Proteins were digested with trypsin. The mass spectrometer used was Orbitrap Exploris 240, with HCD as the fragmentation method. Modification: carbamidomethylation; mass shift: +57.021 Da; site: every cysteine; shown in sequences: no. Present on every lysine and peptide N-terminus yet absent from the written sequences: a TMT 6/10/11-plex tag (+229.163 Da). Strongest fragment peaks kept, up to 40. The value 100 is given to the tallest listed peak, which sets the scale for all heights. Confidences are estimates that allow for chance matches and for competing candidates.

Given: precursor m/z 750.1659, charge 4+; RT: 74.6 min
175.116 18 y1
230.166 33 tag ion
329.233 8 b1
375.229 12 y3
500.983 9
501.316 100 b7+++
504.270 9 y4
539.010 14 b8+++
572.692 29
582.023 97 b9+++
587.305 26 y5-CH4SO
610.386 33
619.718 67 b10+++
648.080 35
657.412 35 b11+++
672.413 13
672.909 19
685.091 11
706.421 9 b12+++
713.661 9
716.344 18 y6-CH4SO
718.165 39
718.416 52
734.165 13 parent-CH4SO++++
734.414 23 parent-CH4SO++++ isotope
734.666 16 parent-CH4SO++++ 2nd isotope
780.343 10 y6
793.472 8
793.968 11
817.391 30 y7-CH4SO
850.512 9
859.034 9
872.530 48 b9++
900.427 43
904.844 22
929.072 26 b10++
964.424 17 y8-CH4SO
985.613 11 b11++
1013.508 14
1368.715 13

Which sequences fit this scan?
VTIKKEDLELIM[+15.9949]TEM[+15.9949]EISR
Conf.: 99%

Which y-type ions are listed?
y1, y3, y4 and y6.

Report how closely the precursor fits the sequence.
m/z calculated: 750.1759. Resulting error: -13.4 ppm.